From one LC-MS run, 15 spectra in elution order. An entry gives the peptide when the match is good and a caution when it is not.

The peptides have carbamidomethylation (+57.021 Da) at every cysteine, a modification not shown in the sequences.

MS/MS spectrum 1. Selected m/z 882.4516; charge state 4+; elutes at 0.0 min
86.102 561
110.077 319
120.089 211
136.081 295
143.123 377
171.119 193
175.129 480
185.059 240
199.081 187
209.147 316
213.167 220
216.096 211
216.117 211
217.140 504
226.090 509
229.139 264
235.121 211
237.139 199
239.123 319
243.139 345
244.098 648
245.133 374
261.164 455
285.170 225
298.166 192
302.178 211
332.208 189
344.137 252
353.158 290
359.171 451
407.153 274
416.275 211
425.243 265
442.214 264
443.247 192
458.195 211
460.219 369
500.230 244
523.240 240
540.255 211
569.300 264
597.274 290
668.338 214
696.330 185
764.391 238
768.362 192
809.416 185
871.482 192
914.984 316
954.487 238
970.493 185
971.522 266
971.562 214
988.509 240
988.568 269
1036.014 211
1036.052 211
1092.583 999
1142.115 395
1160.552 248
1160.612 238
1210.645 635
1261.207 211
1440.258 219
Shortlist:
#1 GLNEYAPFNTHVLEISLTPNRGDCLSVLGIAR 0.90
Mods: only the fixed ones
Mass error: -7.5 ppm
Protein's organism: Helicobacter pylori
Precursor neutral mass: 3525.777 Da
Peak annotations: 988.568 y9+ | 1160.612 y11+ | 871.482 y16++ | 914.984 y17++ | 971.522 y18++ | 1036.052 y19++ | 1092.583 y20++ | 1142.115 y21++ | 1210.645 y22++ | 1440.258 y26++

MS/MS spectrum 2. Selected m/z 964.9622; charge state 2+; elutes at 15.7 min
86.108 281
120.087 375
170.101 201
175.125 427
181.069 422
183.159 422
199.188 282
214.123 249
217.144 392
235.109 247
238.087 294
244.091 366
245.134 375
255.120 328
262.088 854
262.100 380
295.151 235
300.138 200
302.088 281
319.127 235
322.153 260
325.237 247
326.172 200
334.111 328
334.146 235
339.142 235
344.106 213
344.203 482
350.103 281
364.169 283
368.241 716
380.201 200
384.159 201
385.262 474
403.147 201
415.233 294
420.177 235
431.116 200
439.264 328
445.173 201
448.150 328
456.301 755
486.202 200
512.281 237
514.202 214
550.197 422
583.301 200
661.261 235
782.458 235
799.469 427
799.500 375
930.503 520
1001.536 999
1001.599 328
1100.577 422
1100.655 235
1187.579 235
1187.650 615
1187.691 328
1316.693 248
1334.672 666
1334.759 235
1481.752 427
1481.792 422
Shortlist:
#1 NM[Oxidation]GEFFSVAMPFVAPLR 0.90
Mods: oxidation on M2
Mass error: -11.7 ppm
Protein's organism: Helicobacter pylori
Precursor neutral mass: 1927.910 Da
Peak annotations: 385.262 y3+ | 456.301 y4+ | 799.469 y7+ | 1187.650 y11+ | 1481.792 y13+ | 262.088 b2+ | 448.150 b4+ | 439.264 y4-NH3+ | 782.458 y7-NH3+ | 1316.693 y12-H2O+ | 431.116 b4-NH3+ | 300.138 int. AMP | 415.233 int. PFVA

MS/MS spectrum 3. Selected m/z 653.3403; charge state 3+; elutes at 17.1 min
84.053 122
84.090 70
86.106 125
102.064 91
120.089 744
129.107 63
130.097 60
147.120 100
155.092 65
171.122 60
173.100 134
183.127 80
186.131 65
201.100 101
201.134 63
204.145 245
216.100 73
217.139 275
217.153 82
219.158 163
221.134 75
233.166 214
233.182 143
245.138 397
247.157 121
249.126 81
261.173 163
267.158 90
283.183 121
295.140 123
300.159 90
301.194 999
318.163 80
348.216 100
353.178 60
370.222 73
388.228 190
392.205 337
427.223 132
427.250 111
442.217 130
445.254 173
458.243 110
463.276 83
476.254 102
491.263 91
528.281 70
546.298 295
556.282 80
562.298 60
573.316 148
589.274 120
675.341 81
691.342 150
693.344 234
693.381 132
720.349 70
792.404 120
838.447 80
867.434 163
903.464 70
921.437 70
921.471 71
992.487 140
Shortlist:
#1 FLSQPFFVAEVFTGSPGK 0.90
Mods: none
Mass error: +0.3 ppm
Protein's organism: Helicobacter pylori
Precursor neutral mass: 1956.999 Da
Peak annotations: 546.298 y6+ | 693.344 y7+ | 921.471 y9+ | 992.487 y10+ | 476.254 b4+ | 867.434 b7+ | 427.223 y5-H2O+ | 528.281 y6-H2O+ | 675.341 y7-H2O+ | 903.464 y9-H2O+ | 458.243 b4-H2O+ | 556.282 b5-NH3+ | 233.166 a2+

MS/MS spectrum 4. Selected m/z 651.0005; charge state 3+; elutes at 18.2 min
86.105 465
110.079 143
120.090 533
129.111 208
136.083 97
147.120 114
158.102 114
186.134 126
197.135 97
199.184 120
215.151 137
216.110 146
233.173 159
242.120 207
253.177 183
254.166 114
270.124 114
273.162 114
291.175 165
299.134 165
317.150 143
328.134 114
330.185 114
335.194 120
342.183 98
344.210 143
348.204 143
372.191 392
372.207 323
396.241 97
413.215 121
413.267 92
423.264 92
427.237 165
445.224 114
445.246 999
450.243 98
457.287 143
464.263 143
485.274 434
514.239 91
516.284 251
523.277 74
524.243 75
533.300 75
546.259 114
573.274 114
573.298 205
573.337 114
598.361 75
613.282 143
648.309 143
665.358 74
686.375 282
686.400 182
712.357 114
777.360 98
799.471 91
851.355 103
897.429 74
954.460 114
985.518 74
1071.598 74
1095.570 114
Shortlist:
#1 GWTVNLGGVLGGQVYDSTK 0.90
Mods: none
Mass error: -2.6 ppm
Protein's organism: Helicobacter pylori
Precursor neutral mass: 1949.980 Da
Peak annotations: 335.194 y3+ | 613.282 y5+ | 712.357 y6+ | 897.429 y8+ | 954.460 y9+ | 216.110 a2+

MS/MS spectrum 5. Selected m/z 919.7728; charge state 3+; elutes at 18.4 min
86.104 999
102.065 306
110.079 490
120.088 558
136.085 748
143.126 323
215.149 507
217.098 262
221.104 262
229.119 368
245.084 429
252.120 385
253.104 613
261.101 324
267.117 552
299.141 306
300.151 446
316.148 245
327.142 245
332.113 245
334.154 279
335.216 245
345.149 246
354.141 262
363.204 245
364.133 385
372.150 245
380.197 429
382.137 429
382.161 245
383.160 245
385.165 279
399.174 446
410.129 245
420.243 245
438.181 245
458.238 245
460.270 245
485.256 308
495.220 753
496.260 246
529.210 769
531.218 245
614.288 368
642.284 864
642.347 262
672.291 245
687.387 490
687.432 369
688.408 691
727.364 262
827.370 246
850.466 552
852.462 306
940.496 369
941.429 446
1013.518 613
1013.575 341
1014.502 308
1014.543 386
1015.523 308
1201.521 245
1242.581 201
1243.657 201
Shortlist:
#1 HSNAWKEEFLEMLENATLESHNK 0.60
#2 IEHDFIGQMEISDEVYYGIQTLR with an M+1 precursor 0.05
Precursor neutral mass: 2756.297 Da
Peak annotations for the leading candidate: 485.256 y4+ | 614.288 y5+ | 727.364 y6+ | 1013.518 y9+ | 1242.581 b10+ | 299.141 y5-NH3++

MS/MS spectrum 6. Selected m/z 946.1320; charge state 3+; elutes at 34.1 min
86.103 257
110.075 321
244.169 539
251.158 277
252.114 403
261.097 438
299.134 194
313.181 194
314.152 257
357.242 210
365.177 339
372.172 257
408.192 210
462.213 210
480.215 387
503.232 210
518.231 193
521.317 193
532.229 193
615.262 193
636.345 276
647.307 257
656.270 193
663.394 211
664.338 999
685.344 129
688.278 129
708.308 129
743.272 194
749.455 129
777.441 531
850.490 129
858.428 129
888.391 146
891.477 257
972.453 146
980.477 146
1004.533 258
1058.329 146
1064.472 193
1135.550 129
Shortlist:
#1 GGHIDLAILGGMEVSQNGDLANWMIPK 0.60
Precursor neutral mass: 2835.374 Da
Peak annotations: 244.169 y2+ | 252.114 b3+ | 480.215 b5+ | 664.338 b7+ | 1004.533 b11+ | 685.344 y12-NH3++ | 462.213 b5-H2O+ | 980.477 b20-H2O++ | 636.345 a7+

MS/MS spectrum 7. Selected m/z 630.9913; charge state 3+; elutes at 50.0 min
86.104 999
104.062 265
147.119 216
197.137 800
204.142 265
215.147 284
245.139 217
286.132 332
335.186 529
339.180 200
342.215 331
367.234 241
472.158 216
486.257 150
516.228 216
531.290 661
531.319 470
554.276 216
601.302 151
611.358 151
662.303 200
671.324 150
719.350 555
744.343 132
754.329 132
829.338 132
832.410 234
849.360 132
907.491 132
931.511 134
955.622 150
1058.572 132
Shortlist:
#1 ILDAMGDLMVLGMPVMGK 0.60
Precursor neutral mass: 1889.952 Da
Peak annotations: 531.290 y5+ | 719.350 y7+ | 931.511 y9+ | 601.302 b6+

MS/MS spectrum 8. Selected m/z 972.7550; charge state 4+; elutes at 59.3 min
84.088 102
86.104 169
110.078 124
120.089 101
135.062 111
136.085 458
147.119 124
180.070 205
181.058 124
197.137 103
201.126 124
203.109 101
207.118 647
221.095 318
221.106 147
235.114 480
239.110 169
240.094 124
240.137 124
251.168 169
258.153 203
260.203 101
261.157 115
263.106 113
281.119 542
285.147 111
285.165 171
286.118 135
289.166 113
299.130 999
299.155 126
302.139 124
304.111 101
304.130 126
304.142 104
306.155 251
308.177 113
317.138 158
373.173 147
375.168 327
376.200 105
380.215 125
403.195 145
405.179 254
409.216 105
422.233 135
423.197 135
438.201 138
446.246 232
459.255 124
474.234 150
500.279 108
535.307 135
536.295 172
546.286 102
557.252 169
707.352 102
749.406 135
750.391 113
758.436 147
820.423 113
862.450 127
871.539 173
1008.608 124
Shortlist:
#1 VHQILDNANSFVPKMQLHKALEELFSVYDFLNK 0.60
Precursor neutral mass: 3886.991 Da
Peak annotations: 261.157 y2+ | 820.423 b7+ | 446.246 b8++

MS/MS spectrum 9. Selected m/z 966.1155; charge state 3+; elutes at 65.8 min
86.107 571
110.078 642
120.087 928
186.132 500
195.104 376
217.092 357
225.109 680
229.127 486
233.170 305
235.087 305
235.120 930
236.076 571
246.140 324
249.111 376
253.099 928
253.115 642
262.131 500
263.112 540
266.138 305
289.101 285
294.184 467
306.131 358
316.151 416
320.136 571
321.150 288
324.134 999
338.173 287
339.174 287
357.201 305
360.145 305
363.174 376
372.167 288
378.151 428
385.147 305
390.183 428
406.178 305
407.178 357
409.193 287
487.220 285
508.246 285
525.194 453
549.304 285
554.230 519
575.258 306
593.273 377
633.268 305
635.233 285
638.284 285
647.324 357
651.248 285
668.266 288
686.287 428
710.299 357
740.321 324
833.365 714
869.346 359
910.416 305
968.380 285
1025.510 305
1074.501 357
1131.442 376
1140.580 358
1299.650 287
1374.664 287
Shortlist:
#1 DHATFNFLQWYVSEQHEEEVLFK 0.90
Mods: none
Mass error: -8.9 ppm
Protein's organism: Helicobacter pylori
Precursor neutral mass: 2895.325 Da
Peak annotations: 294.184 y2+ | 1374.664 y11+ | 253.099 b2+ | 324.134 b3+ | 686.287 b6+ | 833.365 b7+ | 1074.501 b9+ | 1140.580 y9-H2O+ | 235.087 b2-H2O+

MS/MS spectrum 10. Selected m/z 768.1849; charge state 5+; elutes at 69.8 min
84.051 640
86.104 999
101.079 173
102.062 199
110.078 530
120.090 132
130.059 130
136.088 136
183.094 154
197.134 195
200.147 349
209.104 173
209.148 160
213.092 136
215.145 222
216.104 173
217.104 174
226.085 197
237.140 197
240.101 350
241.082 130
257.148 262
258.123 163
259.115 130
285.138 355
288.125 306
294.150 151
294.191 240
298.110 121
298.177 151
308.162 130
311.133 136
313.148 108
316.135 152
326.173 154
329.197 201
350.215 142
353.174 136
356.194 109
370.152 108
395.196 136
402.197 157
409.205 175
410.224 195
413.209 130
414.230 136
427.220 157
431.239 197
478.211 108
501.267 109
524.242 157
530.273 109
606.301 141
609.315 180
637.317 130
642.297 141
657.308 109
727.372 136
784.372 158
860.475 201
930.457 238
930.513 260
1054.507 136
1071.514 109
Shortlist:
#1 [Gln->pyro-Glu]-QTITNLDNSIAHFGTQEQQIEQAENIADTLVHFK 0.60
Precursor neutral mass: 3835.888 Da
Peak annotations: 431.239 y3+ | 930.513 y8+ | 326.173 b3+ | 427.220 b4+ | 257.148 y4-NH3++ | 308.162 b3-H2O+ | 409.205 b4-H2O+ | 524.242 b5-NH3+ | 637.317 b6-NH3+ | 298.177 a3+

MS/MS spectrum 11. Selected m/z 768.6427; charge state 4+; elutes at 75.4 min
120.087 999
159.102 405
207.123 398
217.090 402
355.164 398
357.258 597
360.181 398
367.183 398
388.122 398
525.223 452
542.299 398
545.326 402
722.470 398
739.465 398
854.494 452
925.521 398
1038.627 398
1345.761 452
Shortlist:
#1 RPLIMGVSALTSFSEEEFWSVYNAPLK 0.60
Precursor neutral mass: 3070.542 Da
Peak annotations: 854.494 b8+ | 925.521 b9+ | 1038.627 b10+

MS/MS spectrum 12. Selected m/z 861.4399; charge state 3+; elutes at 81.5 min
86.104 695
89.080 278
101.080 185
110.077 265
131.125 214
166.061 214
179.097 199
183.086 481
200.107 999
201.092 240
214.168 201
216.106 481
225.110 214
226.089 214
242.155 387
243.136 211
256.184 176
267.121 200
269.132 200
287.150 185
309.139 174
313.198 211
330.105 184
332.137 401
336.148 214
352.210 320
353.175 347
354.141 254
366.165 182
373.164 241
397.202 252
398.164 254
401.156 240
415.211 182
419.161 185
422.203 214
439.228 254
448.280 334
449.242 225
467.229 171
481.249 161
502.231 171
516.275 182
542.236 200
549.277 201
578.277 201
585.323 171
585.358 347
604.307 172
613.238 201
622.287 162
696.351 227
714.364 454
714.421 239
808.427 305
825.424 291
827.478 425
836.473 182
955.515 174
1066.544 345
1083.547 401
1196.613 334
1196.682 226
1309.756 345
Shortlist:
#1 AQLQNTAQSMAELLQQIEHSITK 0.90
Mods: none
Mass error: -7.4 ppm
Precursor neutral mass: 2581.298 Da
Peak annotations: 448.280 y4+ | 714.364 y6+ | 827.478 y7+ | 955.515 y8+ | 1196.682 y10+ | 1309.756 y11+ | 200.107 b2+ | 1066.544 y9-NH3+

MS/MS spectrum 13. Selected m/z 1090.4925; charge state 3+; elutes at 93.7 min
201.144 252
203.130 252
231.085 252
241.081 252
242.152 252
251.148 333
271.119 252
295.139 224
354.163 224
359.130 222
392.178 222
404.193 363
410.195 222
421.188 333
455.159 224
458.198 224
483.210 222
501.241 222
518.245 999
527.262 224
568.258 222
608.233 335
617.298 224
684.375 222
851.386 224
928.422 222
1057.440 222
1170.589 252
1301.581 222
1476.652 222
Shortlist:
#1 DDVFMLENDIFHLGMPVFSPNFSVPCNK 0.60
Precursor neutral mass: 3268.456 Da
Peak annotations: 421.188 y3+ | 518.245 y4+ | 617.298 y5+ | 608.233 b5+ | 1476.652 b12+

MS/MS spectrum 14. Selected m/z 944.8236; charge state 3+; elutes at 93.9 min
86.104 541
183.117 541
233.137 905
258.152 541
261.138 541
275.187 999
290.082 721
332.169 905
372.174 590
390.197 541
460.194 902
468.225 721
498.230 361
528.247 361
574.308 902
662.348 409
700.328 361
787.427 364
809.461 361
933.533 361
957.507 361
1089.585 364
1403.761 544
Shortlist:
#1 GICEILGLEPYALANEGVFVLALDQK 0.30
#2 GICEILGLEPYALANEGVFVLAIDQK 0.30
Precursor neutral mass: 2831.449 Da
Peak annotations for the leading candidate: 390.197 y3+ | 933.533 y8+ | 1403.761 y13+ | 460.194 b4+

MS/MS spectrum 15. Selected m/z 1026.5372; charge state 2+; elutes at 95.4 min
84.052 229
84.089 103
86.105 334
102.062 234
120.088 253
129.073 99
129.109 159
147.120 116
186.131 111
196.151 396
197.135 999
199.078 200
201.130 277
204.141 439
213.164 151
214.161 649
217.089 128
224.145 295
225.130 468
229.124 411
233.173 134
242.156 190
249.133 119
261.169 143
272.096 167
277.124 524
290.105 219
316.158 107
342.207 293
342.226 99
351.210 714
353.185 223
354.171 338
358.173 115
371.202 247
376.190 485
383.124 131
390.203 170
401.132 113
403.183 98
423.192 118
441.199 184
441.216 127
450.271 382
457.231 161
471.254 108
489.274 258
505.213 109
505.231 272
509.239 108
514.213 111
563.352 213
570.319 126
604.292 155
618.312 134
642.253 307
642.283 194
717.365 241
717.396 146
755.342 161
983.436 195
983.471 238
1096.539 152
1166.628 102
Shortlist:
#1 QLESSDLLDLFEVLVFGK 0.60
Precursor neutral mass: 2051.060 Da
Peak annotations: 351.210 y3+ | 450.271 y4+ | 563.352 y5+ | 1166.628 y10+ | 353.185 b3-H2O+ | 354.171 b3-NH3+ | 441.199 b4-NH3+ | 642.283 b6-H2O+ | 983.471 b9-H2O+ | 1096.539 b10-H2O+

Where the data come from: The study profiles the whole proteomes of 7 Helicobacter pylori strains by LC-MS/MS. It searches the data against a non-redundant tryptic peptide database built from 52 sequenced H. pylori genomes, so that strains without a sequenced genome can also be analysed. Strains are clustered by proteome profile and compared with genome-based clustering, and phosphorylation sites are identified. Experimental condition: organism: Helicobacter pylori. enzyme=trypsin.